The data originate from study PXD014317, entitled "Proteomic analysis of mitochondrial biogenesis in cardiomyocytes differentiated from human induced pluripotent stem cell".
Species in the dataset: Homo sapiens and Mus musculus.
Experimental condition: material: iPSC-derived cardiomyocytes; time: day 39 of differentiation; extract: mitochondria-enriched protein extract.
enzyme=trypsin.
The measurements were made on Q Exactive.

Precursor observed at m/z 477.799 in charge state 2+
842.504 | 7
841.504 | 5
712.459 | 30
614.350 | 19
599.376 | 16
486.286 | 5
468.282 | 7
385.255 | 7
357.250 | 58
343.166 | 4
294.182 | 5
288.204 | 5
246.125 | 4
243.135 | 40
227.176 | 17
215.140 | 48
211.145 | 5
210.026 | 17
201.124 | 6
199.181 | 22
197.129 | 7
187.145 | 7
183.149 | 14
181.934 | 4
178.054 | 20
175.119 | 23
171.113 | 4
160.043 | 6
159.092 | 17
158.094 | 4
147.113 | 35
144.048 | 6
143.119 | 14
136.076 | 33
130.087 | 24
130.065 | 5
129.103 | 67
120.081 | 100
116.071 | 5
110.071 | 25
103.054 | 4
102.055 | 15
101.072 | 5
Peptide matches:
* LEILEPLK, probability 0.99
PTMs: none; Molecular formula: C45H79N9O13; Intensity explained: 45%; Bond coverage: 5 of 7; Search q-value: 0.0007; Source protein: Obscurin (OBSCN, Q5VST9); Taxon: Homo sapiens
Annotation:
- y(1)-H2O, 129.103
- y(3), 357.250
- a(2), 215.140
- b(2), 243.135
- y(1), 147.113
- y(6), 712.459
- y(1)-NH3, 130.087
- y(5), 599.376
- immonium E, 102.055
- y(4)-H2O, 468.282
- y(7), 841.504